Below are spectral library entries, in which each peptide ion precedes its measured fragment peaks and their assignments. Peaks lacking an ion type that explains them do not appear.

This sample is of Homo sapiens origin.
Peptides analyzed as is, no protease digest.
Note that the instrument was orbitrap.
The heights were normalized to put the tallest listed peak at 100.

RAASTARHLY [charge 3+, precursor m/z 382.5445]
86.097 (38) [imm(L/I)]
110.072 (24) [imm(H)]
112.087 (5) [imm(R-NH3)]
136.076 (100) [imm(Y)]
182.082 (30) [y_1]
228.146 (2) [b_2]
282.151 (2) [b_3-NH3]
295.165 (3) [y_2]
299.182 (3) [b_3]
386.214 (2) [b_4]
417.719 (8) [b_8-NH3++]
450.744 (2) [y_8-H2O++]
558.296 (4) [b_6]
588.324 (3) [y_4]
659.363 (3) [y_5]
714.397 (53) [b_7]
823.465 (19) [a_8]
851.461 (74) [b_8]
936.551 (65) [a_9]
946.524 (16) [b_9-H2O]
964.550 (28) [b_9]
Probability: 99%

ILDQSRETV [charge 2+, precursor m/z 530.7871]
74.060 (1) [imm(T)]
86.097 (85) [imm(L/I)]
118.087 (3) [y_1]
199.181 (48) [a_2]
201.124 (2) [y_2-H2O]
219.134 (4) [y_2]
227.176 (12) [b_2]
229.119 (2) [int LD]
244.093 (1) [int DQ]
342.204 (2) [b_3]
474.238 (1) [y_8++]
504.280 (2) [y_4]
591.310 (11) [y_5]
701.357 (3) [y_6-H2O]
702.343 (6) [y_6-NH3]
719.371 (28) [y_6]
816.377 (4) [y_7-H2O]
834.397 (100) [y_7]
929.476 (1) [y_8-H2O]
930.462 (1) [y_8-NH3]
947.480 (36) [y_8]
Probability: 99%